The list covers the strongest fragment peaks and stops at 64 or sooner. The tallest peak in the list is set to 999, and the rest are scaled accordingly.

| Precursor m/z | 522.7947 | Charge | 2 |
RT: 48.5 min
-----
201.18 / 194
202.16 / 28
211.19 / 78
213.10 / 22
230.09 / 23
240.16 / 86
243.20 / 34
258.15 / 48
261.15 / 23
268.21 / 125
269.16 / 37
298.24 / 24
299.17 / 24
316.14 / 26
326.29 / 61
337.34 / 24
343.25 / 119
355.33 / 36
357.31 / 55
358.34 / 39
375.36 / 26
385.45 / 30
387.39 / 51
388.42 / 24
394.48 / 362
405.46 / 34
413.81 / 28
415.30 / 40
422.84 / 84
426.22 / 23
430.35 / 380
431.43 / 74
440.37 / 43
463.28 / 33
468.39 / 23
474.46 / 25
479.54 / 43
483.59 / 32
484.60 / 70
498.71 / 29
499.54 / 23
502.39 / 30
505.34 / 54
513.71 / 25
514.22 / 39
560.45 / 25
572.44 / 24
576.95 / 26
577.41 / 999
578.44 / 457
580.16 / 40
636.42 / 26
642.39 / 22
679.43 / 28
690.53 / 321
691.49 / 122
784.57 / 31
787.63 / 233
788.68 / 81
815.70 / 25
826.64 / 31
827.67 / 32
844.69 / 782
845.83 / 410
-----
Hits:
* SLGPIFSPAR (confident)
PTMs: none
Calculated monoisotopic mass: 1043.5764 Da
Precursor error: -1.5 ppm
Cleavages seen: 6 of 9
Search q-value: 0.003
Peptide ends: one end was not made by the enzyme
Ions assigned: 201.18 (b2), 240.16 (b3-H2O), 258.15 (b3), 326.29 (y3-NH3), 343.25 (y3), 355.33 (b4), 394.48 (y7++), 422.84 (y8++), 430.35 (y4), 431.43 (y4 isotope), 468.39 (b5), 577.41 (y5), 578.44 (y5 isotope), 690.53 (y6), 691.49 (y6 isotope), 787.63 (y7), 788.68 (y7 isotope), 826.64 (y8-H2O), 844.69 (y8), 845.83 (y8 isotope)

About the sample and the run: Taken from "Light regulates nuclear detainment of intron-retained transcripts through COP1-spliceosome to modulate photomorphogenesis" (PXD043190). Derived from Arabidopsis thaliana. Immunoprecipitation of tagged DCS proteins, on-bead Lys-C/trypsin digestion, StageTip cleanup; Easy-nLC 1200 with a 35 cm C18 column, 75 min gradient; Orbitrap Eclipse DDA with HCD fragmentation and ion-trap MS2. Experimental condition: genotype: DCS4 overexpression (Flag tag); treatment: immunoprecipitation bait DCS4 (Flag tag). The protease used was trypsin. Method used for fragmentation: HCD. The fragment scans are low resolution (about ±0.5 m/z).